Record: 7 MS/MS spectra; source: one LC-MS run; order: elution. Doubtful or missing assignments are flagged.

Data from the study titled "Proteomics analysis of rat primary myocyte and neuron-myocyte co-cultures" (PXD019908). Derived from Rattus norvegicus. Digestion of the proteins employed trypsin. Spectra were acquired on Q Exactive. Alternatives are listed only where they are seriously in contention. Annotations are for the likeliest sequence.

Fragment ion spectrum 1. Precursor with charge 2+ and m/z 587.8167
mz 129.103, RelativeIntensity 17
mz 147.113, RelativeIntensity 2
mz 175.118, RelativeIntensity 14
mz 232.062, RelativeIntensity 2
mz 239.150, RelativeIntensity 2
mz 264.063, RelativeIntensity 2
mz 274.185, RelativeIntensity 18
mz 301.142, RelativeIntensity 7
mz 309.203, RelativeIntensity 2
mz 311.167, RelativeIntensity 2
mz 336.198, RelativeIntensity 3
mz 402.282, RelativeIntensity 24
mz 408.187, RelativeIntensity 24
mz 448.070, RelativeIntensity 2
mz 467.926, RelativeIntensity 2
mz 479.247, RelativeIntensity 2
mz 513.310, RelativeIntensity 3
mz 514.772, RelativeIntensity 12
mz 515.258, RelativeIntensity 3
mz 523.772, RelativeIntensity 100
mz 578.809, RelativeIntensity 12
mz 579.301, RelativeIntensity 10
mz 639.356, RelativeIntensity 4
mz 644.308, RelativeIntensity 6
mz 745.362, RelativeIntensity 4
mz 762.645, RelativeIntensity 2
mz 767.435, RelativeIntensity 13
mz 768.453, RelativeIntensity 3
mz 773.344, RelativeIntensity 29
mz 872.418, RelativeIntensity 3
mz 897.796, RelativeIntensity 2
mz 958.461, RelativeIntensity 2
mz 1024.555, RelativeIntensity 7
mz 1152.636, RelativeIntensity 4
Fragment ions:
- 147.11: y1 +K
- 402.28: y3 +VR
- 523.77: y9++
- 408.19: b4
- 644.31: b6 +VH
- 773.34: b7 +E
- 872.42: b8 +V
- 514.77: b9++ +R
- 129.10: y1-H2O
- 513.31: y4-H2O
- 958.46: y8-NH3
- 479.25: y8-H2O++
- 515.26: y9-NH3++
- 745.36: a7
- 578.81: parent-H2O++
- 579.30: parent-NH3++
Top hit: KAADVHEVRK with a sodium ion in place of a proton (+21.982 Da) (unlocalised)
Match probability: 90%

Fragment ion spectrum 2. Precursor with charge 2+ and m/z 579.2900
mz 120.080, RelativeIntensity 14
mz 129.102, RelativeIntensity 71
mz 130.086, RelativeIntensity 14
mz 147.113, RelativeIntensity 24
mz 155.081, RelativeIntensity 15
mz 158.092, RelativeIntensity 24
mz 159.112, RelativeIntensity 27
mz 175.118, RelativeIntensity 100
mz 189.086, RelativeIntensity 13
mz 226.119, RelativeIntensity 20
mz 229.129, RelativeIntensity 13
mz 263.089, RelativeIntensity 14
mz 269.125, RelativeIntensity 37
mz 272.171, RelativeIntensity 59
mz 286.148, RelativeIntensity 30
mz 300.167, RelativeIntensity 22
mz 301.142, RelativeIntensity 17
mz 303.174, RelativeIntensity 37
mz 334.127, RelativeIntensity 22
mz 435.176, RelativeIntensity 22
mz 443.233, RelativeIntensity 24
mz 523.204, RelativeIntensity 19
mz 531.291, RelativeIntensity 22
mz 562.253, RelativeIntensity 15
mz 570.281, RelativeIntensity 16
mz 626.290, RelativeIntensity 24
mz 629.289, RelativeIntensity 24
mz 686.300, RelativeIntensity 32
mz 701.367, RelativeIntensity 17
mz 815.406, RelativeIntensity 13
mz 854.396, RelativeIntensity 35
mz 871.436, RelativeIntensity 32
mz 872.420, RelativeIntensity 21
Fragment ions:
- 175.12: y1 +R
- 303.17: y2 +Q
- 531.29: y4 +VE
- 871.44: y7 +PQD
- 286.15: b2 +ER
- 626.29: b5 +PQD
- 854.40: b7 +VE
- 158.09: y1-NH3
- 629.29: y5-NH3
- 269.13: b2-NH3
- 570.28: parent-NH3++
- 226.12: internal-PQ
Top hit: ERPQDVEQR via the M+1 peak
Match probability: 95%
Elemental formula: C46H77N17O18; Intensity explained: 45%; Species: Rattus norvegicus

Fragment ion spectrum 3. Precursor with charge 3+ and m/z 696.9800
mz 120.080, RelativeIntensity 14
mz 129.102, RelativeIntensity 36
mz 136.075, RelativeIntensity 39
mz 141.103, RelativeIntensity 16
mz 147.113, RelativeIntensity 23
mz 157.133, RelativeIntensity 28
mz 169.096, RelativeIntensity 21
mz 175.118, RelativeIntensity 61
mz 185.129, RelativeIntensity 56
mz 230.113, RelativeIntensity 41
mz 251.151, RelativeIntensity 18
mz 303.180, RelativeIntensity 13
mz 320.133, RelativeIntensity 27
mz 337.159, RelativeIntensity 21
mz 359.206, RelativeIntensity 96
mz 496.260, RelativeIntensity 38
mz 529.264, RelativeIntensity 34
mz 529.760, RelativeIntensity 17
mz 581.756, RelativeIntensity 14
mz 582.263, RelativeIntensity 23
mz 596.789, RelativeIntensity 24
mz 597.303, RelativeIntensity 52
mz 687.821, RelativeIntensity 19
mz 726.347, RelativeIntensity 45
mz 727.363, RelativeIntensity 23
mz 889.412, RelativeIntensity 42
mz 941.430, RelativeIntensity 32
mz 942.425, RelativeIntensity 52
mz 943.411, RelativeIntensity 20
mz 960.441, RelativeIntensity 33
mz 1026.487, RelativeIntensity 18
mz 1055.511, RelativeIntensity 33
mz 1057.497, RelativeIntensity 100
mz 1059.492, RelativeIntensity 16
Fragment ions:
- 175.12: y1 +R
- 359.21: y3 +PS
- 496.26: y4 +H
- 597.30: y5 +T
- 726.35: y6 +E
- 889.41: y7 +Y
- 960.44: y8 +A
- 1057.50: y9 +P
- 185.13: b2 +LA
- 529.26: b5 +TQN[Deamidated]
- 942.43: y8-H2O
- 943.41: y8-NH3
- 157.13: a2
- 141.10: internal-AP-CO
- 169.10: internal-AP
- 230.11: internal-TQ
- 136.08: immonium Y
Top hit: LATQN[Deamidated]GDGSDAPAYETHPSR via the M+1 peak
Match probability: 75%
Close rivals: LATQNGDGSDAPAYETHPSR via the M+2 peak, probability 10%
Species: Rattus norvegicus

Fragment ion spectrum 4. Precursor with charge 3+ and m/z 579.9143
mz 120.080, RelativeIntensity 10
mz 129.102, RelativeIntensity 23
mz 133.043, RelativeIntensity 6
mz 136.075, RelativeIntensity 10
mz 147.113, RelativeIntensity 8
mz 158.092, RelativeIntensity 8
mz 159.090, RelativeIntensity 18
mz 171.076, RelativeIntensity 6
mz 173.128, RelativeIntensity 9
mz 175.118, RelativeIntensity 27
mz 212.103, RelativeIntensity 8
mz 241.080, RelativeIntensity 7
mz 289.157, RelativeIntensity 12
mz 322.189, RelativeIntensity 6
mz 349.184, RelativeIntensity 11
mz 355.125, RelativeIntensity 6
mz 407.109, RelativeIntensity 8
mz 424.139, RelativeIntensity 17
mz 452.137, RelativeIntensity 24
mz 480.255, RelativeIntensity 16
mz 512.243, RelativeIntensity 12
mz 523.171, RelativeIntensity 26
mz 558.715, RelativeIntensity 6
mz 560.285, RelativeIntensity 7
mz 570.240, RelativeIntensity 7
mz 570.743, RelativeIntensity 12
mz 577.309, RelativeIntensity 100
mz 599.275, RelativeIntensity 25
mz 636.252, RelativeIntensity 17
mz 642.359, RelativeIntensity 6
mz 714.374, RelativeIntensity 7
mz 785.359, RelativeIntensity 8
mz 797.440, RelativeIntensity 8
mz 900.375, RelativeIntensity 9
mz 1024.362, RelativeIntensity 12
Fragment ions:
- 175.12: y1 +R
- 322.19: y2 +F
- 480.26: y4 +GT
- 577.31: y5 +P
- 289.16: y5++
- 714.37: y6 +H
- 452.14: b4
- 523.17: b5 +A
- 636.25: b6 +I
- 1024.36: b9 +C[Carbamidomethyl]NN
- 158.09: y1-NH3
- 560.29: y5-NH3
- 599.28: y10-H2O++
- 133.04: a1
- 424.14: a4
- 120.08: immonium F
Top hit: C[Carbamidomethyl]GN[Ammonia-loss]HAIC[Carbamidomethyl]NNHPGTFR
Match probability: 70%

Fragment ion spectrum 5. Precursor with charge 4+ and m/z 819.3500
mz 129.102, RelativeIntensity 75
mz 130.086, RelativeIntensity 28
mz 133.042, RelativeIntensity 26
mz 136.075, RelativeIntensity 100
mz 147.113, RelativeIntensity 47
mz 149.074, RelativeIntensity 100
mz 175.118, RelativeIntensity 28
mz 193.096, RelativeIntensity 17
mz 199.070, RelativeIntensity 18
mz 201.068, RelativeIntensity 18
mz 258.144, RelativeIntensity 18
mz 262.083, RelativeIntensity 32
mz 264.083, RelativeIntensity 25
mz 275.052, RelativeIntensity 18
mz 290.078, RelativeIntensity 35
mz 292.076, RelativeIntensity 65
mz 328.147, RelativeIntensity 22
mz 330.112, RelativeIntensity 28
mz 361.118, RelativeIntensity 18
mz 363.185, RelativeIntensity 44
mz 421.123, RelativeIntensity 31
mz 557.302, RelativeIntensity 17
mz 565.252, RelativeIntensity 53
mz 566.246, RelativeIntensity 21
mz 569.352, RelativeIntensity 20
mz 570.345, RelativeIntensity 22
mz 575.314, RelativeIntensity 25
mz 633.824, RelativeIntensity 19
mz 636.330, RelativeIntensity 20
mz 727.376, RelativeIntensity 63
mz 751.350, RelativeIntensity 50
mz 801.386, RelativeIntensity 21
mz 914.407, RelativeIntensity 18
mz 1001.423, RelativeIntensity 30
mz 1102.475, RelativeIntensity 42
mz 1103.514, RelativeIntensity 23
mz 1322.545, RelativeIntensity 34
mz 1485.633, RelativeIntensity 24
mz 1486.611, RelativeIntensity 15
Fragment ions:
- 147.11: y1 +K
- 363.19: y3 +SE
- 565.25: y5 +SD
- 751.35: y7 +SV
- 914.41: y8 +Y
- 1001.42: y9 +S
- 1102.48: y10 +T
- 1485.63: y13 +YGY
- 292.08: b2 +MC[Carbamidomethyl]
- 421.12: b3 +E
- 129.10: y1-H2O
- 130.09: y1-NH3
- 258.14: y2-H2O
- 264.08: a2
- 262.08: internal-C[Carbamidomethyl]E-CO
- 290.08: internal-C[Carbamidomethyl]E
- 361.12: internal-C[Carbamidomethyl]EA
- 133.04: immonium C(cam)
- 136.08: immonium Y
Top hit: MC[Carbamidomethyl]EAGYSTSYKEDKHYGYTSYSVSDSEK via the M+2 peak
Match probability: 90%
Elemental formula: C140H202N34O53S2; Intensity explained: 58%; Species: Rattus norvegicus

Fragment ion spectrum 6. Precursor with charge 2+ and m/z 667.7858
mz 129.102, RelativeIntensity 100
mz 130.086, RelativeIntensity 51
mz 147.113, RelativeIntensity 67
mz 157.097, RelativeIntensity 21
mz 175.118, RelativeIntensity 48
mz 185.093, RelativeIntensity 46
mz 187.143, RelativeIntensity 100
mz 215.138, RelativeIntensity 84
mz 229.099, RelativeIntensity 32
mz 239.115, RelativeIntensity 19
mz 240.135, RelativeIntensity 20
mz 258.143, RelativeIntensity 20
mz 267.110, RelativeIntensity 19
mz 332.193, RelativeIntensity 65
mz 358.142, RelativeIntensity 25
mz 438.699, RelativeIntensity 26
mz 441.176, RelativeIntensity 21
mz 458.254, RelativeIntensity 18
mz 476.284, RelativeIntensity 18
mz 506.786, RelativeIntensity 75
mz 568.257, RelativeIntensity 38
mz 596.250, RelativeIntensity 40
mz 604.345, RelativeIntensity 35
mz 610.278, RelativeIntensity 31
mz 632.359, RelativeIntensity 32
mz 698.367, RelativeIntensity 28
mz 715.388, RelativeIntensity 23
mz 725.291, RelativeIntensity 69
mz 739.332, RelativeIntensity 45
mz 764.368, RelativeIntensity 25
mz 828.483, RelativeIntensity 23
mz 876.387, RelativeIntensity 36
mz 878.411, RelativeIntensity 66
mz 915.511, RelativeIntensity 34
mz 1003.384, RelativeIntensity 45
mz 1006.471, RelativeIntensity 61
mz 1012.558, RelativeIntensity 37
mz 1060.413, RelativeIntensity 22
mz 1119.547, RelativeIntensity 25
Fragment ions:
- 147.11: y1 +K
- 332.19: y3 +GQ
- 610.28: y5 +YD
- 739.33: y6 +E
- 876.39: y7 +H
- 438.70: y7++
- 358.14: b3 +C[Pyro-carbamidomethyl]LT
- 596.25: b5 +TH
- 725.29: b6 +E
- 1003.38: b8 +YD
- 1060.41: b9 +G
- 129.10: y1-H2O
- 130.09: y1-NH3
- 258.14: y2-NH3
- 441.18: b4-H2O
- 229.10: a2
- 568.26: a5
Top hit: C[Pyro-carbamidomethyl]LTTHEYDGQK
Match probability: 70%

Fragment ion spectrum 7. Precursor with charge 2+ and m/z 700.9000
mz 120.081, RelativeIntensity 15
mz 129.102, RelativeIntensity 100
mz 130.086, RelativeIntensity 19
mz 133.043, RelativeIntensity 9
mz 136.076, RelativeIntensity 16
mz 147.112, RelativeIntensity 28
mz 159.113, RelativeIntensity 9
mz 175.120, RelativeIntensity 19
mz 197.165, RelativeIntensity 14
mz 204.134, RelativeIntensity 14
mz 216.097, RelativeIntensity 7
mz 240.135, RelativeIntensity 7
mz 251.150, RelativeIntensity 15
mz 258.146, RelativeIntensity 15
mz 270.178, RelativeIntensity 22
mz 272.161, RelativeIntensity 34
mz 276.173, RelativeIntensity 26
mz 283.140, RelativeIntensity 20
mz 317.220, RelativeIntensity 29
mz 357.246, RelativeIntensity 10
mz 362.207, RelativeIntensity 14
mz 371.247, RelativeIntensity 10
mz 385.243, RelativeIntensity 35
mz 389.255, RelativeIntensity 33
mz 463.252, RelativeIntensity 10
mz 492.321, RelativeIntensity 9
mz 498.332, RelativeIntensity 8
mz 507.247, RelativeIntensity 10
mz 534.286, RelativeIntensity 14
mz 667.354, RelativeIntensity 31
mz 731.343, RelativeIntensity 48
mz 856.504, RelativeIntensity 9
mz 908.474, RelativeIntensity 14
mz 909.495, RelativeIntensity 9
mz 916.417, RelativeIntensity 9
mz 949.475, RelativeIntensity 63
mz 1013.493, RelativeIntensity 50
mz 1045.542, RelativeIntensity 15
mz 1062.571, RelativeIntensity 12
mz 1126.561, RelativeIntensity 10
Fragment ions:
- 147.11: y1 +K
- 362.21: y3 +SQ
- 463.25: y4 +T
- 534.29: y5 +A
- 908.47: y8 +NFL
- 1045.54: y9 +H
- 492.32: b4
- 129.10: y1-H2O
- 130.09: y1-NH3
- 258.15: y2-NH3
- 120.08: immonium F
Top hit: KLLHNFLATSQK via the M+1 peak
Match probability: 99%
Elemental formula: C64H106N18O17; Intensity explained: 30%; Species: Rattus norvegicus